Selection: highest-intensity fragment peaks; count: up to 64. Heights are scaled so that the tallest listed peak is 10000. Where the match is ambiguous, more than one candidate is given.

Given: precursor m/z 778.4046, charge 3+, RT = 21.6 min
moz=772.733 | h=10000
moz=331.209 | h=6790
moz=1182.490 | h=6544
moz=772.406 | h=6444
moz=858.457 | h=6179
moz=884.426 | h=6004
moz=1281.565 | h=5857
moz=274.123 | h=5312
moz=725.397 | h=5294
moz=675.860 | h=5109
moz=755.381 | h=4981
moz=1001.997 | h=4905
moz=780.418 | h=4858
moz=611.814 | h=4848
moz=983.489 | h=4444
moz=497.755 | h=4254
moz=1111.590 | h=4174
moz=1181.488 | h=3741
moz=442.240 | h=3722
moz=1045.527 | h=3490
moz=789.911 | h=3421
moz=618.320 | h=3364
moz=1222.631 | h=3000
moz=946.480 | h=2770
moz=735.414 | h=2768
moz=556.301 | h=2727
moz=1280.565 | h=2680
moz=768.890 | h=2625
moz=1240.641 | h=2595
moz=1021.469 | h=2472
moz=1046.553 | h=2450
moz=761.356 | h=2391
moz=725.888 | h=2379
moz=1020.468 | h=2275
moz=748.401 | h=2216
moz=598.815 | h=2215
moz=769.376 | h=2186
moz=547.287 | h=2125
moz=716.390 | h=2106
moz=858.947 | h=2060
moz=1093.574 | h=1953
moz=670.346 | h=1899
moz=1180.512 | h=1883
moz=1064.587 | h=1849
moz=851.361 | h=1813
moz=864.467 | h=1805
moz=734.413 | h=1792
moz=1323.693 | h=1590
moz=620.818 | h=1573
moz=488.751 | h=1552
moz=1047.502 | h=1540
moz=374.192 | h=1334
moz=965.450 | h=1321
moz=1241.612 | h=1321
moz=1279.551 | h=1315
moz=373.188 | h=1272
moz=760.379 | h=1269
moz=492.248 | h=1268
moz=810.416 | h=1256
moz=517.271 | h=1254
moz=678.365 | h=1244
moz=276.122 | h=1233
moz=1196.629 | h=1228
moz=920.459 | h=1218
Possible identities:
  RGIDVHTGSAVEKVEHTADGVR (0.99)
Chemical formula: C97H161N33O34; Theoretical neutral mass: 2332.1884 Da; Mass error: +1.5 ppm; Bond coverage: 11 of 21; Observed mass: 2332.192 Da
Assignments: 772.733 p-NH3+++ | 331.209 y3 | 772.406 p-H2O+++ | 858.457 b16++ | 884.426 y8 | 725.397 b14++ | 675.860 b13++ | 755.381 y7 | 1001.997 b19++ | 611.814 b12++ | 983.489 y9 | 497.755 b10++ | 1111.590 y10 | 442.240 b4 | 789.911 b15++ | 618.320 y6 | 1222.631 b12 | 946.480 y18++ | 556.301 y10++ | 768.890 y15-H2O++ | 1240.641 y11 | 769.376 y15-NH3++ | 547.287 b11++ | 716.390 b14-H2O++ | 1093.574 b11 | 670.346 y12++ | 620.818 y11++ | 488.751 b10-H2O++ | 492.248 y9++ | 517.271 y5 | 678.365 b6

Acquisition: Derived from Myxococcus xanthus. Sample details: material: cells; treatment: biotin 100 µM and cephalexin 35 µg/ml; time: 4 h; medium: 1% CTT liquid medium; extract: streptavidin enrichment of biotinylated proteins, on-bead tryptic digest. The peptides result from digestion with trypsin. These are HCD spectra acquired on Orbitrap Exploris 480.